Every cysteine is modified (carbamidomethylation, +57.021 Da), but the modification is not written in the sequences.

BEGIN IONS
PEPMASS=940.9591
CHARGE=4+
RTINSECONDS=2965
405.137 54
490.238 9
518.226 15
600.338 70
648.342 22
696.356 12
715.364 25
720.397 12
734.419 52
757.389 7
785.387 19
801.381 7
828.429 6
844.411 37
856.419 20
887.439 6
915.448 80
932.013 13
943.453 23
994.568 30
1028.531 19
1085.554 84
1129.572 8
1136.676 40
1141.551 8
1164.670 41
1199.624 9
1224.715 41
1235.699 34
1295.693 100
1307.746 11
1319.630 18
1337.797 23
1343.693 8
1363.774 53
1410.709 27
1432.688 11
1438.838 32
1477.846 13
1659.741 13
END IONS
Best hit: GEW[+31.9898]LPGLASPDYLTGSLAGDNGFDPLGLAEDPENLK (confidence 40%) or none of these (confidence 60%)
Peaks accounted for: 600.34 is y5, 715.36 is y6, 844.41 is y7, 915.45 is y8, 1028.53 is y9, 1085.55 is y10, 1295.69 is y12, 648.34 is y12 2+, 1410.71 is y13, 405.14 is b3, 518.23 is b4, 785.39 is b7, 856.42 is b8, 943.45 is b9, 757.39 is a7, 828.43 is a8

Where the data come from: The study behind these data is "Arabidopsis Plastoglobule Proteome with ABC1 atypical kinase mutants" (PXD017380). Organism(s): Arabidopsis thaliana. Sample details: strain: Col-0; time: 2.5 weeks growth; medium: soil, 16 hour photoperiod. The digest was prepared with trypsin. Data were collected on Q Exactive.